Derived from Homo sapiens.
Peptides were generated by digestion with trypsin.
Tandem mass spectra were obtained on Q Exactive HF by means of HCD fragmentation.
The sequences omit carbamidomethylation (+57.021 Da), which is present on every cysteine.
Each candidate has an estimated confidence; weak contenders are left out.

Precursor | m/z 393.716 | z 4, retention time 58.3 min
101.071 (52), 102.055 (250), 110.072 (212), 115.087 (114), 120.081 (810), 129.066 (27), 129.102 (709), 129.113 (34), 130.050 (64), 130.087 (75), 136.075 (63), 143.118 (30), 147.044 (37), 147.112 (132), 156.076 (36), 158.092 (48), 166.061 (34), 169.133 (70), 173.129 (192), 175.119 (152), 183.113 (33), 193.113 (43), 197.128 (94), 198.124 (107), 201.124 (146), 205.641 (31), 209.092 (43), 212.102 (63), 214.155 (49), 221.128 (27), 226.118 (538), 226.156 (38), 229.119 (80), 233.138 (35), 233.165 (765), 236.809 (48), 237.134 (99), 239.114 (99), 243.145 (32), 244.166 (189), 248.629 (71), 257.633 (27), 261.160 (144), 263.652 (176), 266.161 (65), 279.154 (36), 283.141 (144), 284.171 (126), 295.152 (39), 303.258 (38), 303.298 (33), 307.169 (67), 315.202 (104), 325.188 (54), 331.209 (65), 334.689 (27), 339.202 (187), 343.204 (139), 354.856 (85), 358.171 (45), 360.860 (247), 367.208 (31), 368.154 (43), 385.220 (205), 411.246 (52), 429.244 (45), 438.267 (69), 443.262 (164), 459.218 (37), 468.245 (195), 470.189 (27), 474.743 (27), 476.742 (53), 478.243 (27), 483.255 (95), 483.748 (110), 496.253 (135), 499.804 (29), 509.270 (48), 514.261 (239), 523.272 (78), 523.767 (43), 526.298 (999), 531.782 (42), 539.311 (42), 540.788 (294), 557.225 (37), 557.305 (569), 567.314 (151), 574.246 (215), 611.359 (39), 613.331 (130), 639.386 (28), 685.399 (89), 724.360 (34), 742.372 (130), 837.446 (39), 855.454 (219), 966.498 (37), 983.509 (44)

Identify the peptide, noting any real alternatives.
NKDTDISIKPEGVR, 99%

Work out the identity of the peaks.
[(102.055, "immonium E"), (129.113, "immonium R"), (158.092, "y1-NH3"), (175.119, "y1"), (226.118, "b2-NH3"), (243.145, "b2"), (279.154, "y5++"), (331.209, "y3"), (334.689, "y6-NH3++"), (343.204, "y6++"), (358.171, "b3"), (443.262, "y8++"), (459.218, "b4"), (499.804, "y9++"), (557.225, "b5-NH3"), (557.305, "y5"), (574.246, "b5"), (685.399, "y6")]
Probably mixed in: VPQIEVETHK/3 at m/z 393.88, with y1 147.112, b2 197.128, y2 284.171, b3 325.188, y3 385.220, b4 438.267, y4 514.261, b5 567.314, y5 613.331, y6 742.372, y7 855.454, y8 983.509